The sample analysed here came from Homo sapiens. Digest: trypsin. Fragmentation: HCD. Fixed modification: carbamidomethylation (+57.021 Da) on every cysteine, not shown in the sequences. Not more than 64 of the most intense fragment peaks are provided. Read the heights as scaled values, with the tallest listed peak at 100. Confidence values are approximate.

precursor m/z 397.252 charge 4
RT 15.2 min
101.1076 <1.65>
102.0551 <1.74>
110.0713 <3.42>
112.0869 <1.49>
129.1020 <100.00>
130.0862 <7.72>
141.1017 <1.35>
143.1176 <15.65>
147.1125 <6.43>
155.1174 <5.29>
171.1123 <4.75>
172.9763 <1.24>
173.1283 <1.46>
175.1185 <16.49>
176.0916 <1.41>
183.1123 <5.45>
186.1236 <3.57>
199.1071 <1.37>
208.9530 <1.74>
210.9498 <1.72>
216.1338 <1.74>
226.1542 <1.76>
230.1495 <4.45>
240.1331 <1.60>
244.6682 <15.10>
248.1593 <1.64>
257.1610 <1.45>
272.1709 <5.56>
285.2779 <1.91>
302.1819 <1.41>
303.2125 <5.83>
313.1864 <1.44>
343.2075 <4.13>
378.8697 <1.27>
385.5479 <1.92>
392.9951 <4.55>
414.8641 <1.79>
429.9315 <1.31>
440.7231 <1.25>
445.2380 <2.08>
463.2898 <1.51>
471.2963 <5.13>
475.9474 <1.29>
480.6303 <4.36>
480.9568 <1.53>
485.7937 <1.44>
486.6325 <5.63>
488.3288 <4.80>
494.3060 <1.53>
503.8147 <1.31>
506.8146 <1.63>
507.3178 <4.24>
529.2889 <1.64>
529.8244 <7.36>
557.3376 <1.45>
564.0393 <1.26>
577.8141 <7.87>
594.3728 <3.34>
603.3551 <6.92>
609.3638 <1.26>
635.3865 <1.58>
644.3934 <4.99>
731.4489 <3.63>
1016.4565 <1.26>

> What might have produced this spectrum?
KAVTKAQKKDGKKR (confidence 0.99)

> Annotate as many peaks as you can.
101.1076 = a1 | 112.0869 = imm R-NH3 | 141.1017 = b3-H2O++ | 175.1185 = y1 | 183.1123 = b2-NH3 | 244.6682 = y4++ | 302.1819 = y5++ | 303.2125 = y2 | 392.9951 = prec-NH3++++ | 429.9315 = y11+++ | 471.2963 = b13+++ | 485.7937 = y8-NH3++ | 486.6325 = y13+++ | 488.3288 = y4 | 494.3060 = y8++ | 529.8244 = y9++ | 603.3551 = y5 | 635.3865 = y11-H2O++ | 644.3934 = y11++ | 731.4489 = y6

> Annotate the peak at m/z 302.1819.
At m/z 302.1819: y5++, corresponding to the last 5 residues (DGKKR), charge 2+.